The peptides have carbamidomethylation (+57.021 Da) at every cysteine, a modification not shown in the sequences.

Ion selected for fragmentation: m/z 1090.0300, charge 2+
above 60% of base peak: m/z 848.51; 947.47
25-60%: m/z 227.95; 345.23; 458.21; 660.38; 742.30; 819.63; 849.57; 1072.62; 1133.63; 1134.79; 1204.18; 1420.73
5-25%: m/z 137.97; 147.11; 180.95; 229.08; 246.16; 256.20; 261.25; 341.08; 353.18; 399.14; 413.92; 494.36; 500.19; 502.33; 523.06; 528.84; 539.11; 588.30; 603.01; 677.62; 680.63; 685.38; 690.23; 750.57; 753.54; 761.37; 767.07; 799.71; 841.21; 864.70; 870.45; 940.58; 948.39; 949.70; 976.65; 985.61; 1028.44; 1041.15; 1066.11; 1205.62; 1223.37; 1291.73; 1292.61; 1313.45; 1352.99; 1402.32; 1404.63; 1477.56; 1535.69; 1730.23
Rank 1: VQSTNDGGESAWVSTSDIVVK
Estimated confidence: secure
Mods: none
Calculated mass: 2178.0441 Da
Error: +0.6 ppm
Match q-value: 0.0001
Order not shown by the fragments: V1-Q2, S3-G7, S16-D17
What each peak is:
147.11	y1
227.95	b2
246.16	y2
345.23	y3
399.14	b4-NH3
458.21	y4
502.33	a5
603.01	y11++
660.38	y6
685.38	b7-NH3
742.30	b8-NH3
761.37	y7
848.51	y8
849.57	y8 iso1
870.45	b9-H2O
947.47	y9
948.39	y9 iso1
976.65	y19++
1028.44	b11-H2O
1133.63	y10
1291.73	y12
1292.61	y12 iso1
1313.45	b13-H2O
1420.73	y13
1477.56	y14

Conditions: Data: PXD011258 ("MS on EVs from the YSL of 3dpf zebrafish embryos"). This one is from Danio rerio. The sample: material: extracellular vesicles. For digestion, trypsin was used. Spectra were acquired by HCD fragmentation; the instrument was LTQ Orbitrap. Fragment m/z values are accurate only to about 0.5.